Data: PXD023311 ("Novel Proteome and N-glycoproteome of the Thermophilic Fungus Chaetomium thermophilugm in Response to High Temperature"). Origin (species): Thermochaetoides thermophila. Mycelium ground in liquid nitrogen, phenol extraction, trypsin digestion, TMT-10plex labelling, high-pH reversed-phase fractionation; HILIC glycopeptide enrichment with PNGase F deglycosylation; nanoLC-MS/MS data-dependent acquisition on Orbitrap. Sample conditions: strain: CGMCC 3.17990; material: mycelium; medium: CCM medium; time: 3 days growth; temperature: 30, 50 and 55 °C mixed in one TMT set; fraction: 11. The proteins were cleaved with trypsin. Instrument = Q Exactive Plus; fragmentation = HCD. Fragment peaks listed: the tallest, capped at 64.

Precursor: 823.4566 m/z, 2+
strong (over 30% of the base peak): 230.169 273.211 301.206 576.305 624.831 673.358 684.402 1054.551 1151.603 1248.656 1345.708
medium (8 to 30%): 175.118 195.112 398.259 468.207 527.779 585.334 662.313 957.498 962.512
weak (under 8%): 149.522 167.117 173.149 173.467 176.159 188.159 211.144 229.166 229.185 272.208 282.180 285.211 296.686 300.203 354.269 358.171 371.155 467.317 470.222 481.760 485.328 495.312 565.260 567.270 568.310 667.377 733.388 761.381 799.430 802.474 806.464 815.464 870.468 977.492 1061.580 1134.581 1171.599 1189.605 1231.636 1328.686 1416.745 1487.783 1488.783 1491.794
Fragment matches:
y11²⁺: 576.305
b1: 301.206
y13²⁺: 673.358
y13: 1345.708
y6: 684.402
y11: 1151.603
y12²⁺: 624.831
cleaved tag: 230.169
a1: 273.211
y12: 1248.656
y10: 1054.551
b2: 398.259
y5: 585.334
y10²⁺: 527.779
y1: 175.118
internal PP: 195.112
b8: 962.512
y9: 957.498
internal PPSAD: 468.207
internal PP-CO: 167.117
internal PPPSAD: 565.260
y7: 799.430
b9: 1061.580
y8: 870.468
y5-NH3: 568.310
y13-NH3: 1328.686
y11-NH3: 1134.581
b3: 495.312
internal PSAD: 371.155
a3: 467.317
internal PLA: 282.180
y3-NH3: 358.171
y6-NH3: 667.377
internal PSADV: 470.222
internal PL: 211.144
y12-NH3: 1231.636
Top candidate: [+229.1629]-APPPPSADVPLAER - 99%
Mods: a TMT 6/10/11-plex tag on the N-terminus; Explained intensity: 89%; Bond coverage: 10 of 13; Order not shown by the fragments: P10-E13